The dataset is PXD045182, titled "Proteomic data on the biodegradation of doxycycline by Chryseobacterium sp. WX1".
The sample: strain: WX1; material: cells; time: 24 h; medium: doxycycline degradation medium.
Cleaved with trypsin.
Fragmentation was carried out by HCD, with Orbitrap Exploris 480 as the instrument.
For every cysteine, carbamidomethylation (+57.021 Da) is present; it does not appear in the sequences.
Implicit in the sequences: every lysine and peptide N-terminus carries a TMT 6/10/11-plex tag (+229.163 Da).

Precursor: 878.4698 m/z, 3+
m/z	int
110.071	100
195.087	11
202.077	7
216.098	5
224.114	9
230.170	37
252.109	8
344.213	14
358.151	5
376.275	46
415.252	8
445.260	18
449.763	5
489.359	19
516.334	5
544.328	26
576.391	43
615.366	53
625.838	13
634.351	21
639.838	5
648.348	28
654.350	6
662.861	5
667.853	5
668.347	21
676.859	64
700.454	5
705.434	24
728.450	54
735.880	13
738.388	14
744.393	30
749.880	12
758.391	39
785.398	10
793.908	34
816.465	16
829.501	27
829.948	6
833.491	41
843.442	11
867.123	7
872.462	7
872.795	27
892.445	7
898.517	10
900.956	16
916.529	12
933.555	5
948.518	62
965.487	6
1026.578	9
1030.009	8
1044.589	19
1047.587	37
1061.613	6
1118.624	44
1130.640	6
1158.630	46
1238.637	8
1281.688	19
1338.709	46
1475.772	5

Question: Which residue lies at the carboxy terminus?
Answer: K, lysine.

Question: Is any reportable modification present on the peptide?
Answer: No modifications to list.

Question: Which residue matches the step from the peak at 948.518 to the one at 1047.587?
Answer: Peak-to-peak difference 99.069; matches valine (V), residue mass 99.068.

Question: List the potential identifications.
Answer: NTVAITSQNHGYAVDQESLK - 99%

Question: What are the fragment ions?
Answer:
imm. H	110.071
HG internal	195.087
SQ internal	216.098
NH-CO internal	224.114
intact tag	230.170
NH internal	252.109
b1	344.213
HGY internal	358.151
y1	376.275
b2	445.260
y2	489.359
a3	516.334
b3	544.328
y3	576.391
b4	615.366
b10-NH3^2+	639.838
b10^2+	648.348
b11-H2O^2+	667.853
b11-NH3^2+	668.347
b11^2+	676.859
a5	700.454
y4	705.434
b5	728.450
y11^2+	738.388
b12-NH3^2+	749.880
b12^2+	758.391
b13-NH3^2+	785.398
b13^2+	793.908
y5-NH3	816.465
b6	829.501
y5	833.491
b14^2+	843.442
precursor-H2O^3+	872.462
precursor-NH3^3+	872.795
b15-NH3^2+	892.445
b7-H2O	898.517
b15^2+	900.956
b7	916.529
y6	948.518
b8-H2O	1026.578
b8	1044.589
y7	1047.587
y8	1118.624
a9	1130.640
b9	1158.630
y9	1281.688
y10	1338.709
y11	1475.772